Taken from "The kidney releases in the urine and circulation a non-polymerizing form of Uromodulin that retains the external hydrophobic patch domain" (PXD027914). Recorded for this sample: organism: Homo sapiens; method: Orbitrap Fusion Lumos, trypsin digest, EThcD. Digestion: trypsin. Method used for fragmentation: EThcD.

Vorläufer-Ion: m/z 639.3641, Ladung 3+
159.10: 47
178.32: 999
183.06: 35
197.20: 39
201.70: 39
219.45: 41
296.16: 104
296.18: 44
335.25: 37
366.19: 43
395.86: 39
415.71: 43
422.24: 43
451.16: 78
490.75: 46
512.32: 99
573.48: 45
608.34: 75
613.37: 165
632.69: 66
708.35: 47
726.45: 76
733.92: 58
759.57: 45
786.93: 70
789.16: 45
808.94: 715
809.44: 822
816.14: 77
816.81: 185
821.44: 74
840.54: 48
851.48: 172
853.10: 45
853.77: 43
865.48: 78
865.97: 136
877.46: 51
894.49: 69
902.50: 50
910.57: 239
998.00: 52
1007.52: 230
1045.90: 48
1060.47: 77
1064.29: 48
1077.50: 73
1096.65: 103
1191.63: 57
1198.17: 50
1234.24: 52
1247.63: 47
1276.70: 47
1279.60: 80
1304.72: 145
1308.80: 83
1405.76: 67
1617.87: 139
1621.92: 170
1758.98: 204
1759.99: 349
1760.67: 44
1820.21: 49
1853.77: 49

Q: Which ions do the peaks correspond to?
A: [(159.10, "z1"), (296.16, "z2"), (512.32, "c5"), (613.37, "c6"), (708.35, "z6"), (726.45, "c7"), (808.94, "z14++"), (809.44, "z14++ 13C"), (821.44, "z7"), (865.48, "z15++"), (910.57, "c9"), (1007.52, "z8"), (1096.65, "c10"), (1191.63, "z10"), (1304.72, "z11"), (1308.80, "c12"), (1405.76, "z12"), (1617.87, "z14+H"), (1621.92, "c15"), (1758.98, "c16"), (1759.99, "c16 13C")]

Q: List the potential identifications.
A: IGLNPTLLAWLVSPEHR
Est. probability: 99%
Other candidates: none